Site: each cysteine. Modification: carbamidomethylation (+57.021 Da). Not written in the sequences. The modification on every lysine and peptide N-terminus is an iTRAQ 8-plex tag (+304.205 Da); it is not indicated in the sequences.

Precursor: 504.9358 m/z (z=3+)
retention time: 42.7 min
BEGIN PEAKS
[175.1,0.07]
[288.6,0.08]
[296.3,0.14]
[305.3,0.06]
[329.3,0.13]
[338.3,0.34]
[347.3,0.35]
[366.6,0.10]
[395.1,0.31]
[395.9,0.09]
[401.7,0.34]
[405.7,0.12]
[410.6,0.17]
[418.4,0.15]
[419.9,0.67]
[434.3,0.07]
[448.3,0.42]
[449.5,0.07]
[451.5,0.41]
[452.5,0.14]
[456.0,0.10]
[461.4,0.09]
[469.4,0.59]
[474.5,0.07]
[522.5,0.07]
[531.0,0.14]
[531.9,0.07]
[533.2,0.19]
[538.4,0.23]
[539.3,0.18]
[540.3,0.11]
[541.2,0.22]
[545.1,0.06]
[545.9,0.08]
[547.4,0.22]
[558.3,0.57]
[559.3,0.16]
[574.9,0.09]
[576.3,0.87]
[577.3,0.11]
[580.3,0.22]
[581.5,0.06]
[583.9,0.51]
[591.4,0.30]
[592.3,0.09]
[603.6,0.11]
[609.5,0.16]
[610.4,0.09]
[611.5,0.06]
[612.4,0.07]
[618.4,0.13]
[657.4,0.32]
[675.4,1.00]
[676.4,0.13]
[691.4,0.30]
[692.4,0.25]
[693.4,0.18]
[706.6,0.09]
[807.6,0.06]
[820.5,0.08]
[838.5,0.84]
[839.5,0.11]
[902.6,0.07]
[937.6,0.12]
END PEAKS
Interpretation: IEAGYVQTGDR (99%)
PTMs: only the fixed ones
Molecular formula: C58[13C]7H105N18[15N]O22
Calculated mass: 1511.7887 Da
Precursor mass error: -2.0 ppm
Bonds covered: 9 of 10
Order not shown by the fragments: G4-Y5
Interpreted peaks: 675.4: y6; 576.3: y5; 838.5: b5; 419.9: y7²⁺ or b5²⁺; 469.4: b6²⁺; 583.9: b8²⁺; 448.3: y4; 347.3: y3; 338.3: y6²⁺; 657.4: b4-H2O; 547.4: b2; 533.2: b7²⁺; 418.4: b1; 618.4: b3; 676.4: y6 M+1; 937.6: b6; 839.5: b5 M+1; 603.6: b9-H2O²⁺; 577.3: y5 M+1; 574.9: b8-H2O²⁺; 288.6: y5²⁺; 175.1: y1; 612.4: b9²⁺

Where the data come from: The analysed material came from Rattus rattus. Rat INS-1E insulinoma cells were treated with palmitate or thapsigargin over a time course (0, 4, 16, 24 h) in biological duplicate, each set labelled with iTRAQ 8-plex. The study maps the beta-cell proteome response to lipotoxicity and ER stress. Sample conditions: material: INS-1E insulinoma cells; strain: INS-1E. Enzymatic digestion was performed using trypsin. Fragmentation by CID; spectra measured on LTQ Orbitrap Velos. Expect fragment mass errors of up to 0.5 m/z.